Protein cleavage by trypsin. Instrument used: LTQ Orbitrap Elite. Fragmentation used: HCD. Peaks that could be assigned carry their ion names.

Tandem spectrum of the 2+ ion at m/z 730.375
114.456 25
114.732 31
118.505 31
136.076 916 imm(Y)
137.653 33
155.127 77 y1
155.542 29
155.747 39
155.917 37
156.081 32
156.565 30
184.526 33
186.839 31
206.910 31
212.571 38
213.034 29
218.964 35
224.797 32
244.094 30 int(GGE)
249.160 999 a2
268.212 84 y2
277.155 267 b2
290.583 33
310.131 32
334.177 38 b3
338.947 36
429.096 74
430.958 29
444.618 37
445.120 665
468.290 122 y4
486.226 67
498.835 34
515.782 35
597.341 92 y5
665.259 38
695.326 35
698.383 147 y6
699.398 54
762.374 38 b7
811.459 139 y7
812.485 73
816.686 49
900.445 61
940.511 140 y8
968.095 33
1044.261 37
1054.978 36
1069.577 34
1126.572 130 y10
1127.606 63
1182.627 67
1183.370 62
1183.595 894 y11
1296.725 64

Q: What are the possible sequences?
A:
  YLGGEELTEAEIK(+8.01)	firm, 99%

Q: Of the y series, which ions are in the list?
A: y1, y2, y4, y5, y6, y7, y8, y10 and y11.

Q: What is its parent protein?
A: Elongation factor G (fusA, P0A6N0), residues 237 to 249.

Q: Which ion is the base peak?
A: Peak at m/z 249.160, assigned a2: the first 2 residues (YL), charge 1+, minus CO.

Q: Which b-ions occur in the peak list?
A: b2, b3 and b7.